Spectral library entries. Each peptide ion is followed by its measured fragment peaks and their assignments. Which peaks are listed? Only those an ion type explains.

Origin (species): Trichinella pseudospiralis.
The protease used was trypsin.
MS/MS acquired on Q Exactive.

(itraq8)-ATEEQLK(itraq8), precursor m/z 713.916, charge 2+
376.243 100 <b1>
451.310 54 <y1>
863.433 40 <b5>
735.373 39 <b4>
606.339 28 <b3>
976.515 27 <b6>
305.207 25 <intact tag>
564.398 24 <y2>
1051.580 21 <y6>
477.292 18 <b2>
459.281 10 <b2-H2O>
707.381 8 <a4>
821.493 6 <y4>
950.536 6 <y5>
Match confidence: very high